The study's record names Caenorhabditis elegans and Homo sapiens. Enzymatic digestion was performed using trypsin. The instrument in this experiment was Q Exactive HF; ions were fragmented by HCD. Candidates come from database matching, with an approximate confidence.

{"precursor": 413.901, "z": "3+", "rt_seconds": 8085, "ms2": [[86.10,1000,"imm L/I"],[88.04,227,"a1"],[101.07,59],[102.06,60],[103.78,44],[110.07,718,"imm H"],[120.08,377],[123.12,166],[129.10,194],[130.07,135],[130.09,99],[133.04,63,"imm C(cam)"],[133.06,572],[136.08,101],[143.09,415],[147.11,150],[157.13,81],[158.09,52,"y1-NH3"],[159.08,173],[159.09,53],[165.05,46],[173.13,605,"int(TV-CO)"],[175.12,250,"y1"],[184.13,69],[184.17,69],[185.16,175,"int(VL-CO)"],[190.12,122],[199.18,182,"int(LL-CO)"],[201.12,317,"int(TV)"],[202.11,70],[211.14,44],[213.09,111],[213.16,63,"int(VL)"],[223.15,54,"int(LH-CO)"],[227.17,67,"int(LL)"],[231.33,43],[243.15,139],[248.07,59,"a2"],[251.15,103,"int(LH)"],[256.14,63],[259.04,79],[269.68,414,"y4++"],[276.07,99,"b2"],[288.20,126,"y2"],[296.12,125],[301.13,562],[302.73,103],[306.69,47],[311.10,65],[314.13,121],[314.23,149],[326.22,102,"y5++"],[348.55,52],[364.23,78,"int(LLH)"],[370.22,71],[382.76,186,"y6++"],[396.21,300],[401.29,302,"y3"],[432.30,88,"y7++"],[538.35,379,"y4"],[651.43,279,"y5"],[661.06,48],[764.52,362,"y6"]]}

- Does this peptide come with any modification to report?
  Yes, list carbamidomethylation on C2.

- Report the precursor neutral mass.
  Mass (neutral) 1238.681 Da, computed as (m/z − 1.00728) × 3.

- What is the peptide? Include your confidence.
  DC[+57.0215]TVLLHLLR
Confidence: confident